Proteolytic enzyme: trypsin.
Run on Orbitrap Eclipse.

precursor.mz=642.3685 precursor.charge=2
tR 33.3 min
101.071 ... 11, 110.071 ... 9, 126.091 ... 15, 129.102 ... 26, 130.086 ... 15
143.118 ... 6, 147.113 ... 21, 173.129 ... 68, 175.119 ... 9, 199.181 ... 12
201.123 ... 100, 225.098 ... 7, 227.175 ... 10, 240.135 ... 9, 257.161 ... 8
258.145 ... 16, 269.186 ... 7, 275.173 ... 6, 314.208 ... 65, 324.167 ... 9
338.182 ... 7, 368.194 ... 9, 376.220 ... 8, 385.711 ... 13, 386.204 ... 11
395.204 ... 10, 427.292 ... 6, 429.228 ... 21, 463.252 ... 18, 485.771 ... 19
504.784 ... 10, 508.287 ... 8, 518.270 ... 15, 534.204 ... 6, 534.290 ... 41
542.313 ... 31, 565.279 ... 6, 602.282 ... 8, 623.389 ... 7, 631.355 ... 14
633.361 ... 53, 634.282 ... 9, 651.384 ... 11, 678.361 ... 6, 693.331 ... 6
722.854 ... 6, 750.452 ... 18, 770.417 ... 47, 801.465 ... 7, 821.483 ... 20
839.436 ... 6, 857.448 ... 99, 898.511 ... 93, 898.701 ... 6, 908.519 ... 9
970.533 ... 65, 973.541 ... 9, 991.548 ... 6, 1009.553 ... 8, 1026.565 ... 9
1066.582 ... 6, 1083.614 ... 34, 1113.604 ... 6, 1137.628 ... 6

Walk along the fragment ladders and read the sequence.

The precursor appears at m/z 642.3685 with charge 2+; its neutral mass is 1282.722 Da.

With water plus a proton (19.018) as the starting point, the y ladder from the C-terminus reads:
y1 147.113: +128.095 = K
y2 275.173: +128.060 = Q
y3 376.220: +101.047 = T
y4 463.252: +87.032 = S
y5 534.290: +71.038 = A
y6 633.361: +99.071 = V
y7 770.417: +137.056 = H
y8 857.448: +87.031 = S
y9 970.533: +113.085 = L/I
y10 1083.614: +113.081 = L/I
From the last y ion to the intact peptide (MH+): 200.12 = maybe L/I + S, or T + V; order not shown

Reading from the N-terminal end, the b series starts at a proton (1.007):
b2 201.123: +200.116 = maybe L/I + S, or T + V; order not shown
b3 314.208: +113.085 = L/I
b4 427.292: +113.084 = L/I
b6 651.384: +224.092 = maybe H + S; order not shown
b7 750.452: +99.068 = V
b8 821.483: +71.031 = A
b9 908.519: +87.036 = S
b11 1137.628: +229.109 = maybe Q + T; order not shown
Subtracting water and the last b ion from MH+: 128.09 = K

The steps fix {200.116}LLSHVASTQK, where a mass stands for residues that they leave open. I and L are not distinguished.

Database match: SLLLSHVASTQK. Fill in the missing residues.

200.116 Da is SL, whose residues add up to 200.116.
Its calculated mass is 1282.725 Da, and the precursor gives 1282.722.

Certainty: 0.99
Fragment annotation: immonium Q at 101.071, immonium H at 110.071, y1-H2O+ at 129.102, y1-NH3+ at 130.086, y1+ at 147.113, a2+ at 173.129, internal LL-CO at 199.181, b2+ at 201.123, internal SH at 225.098, internal LL at 227.175, y2-H2O+ at 257.161, y2-NH3+ at 258.145, y2+ at 275.173, b3+ at 314.208, internal SHV at 324.167, internal LSH at 338.182, y3+ at 376.220, y7++ at 385.711, internal SHVA at 395.204, b4+ at 427.292, y8++ at 429.228, y4+ at 463.252, y9++ at 485.771, y5+ at 534.290, y10++ at 542.313, a6+ at 623.389, y6+ at 633.361, b6+ at 651.384, b7+ at 750.452, y7+ at 770.417, b8+ at 821.483, y8-H2O+ at 839.436, y8+ at 857.448, b9+ at 908.519, y9+ at 970.533, y10-NH3+ at 1066.582, y10+ at 1083.614, b11+ at 1137.628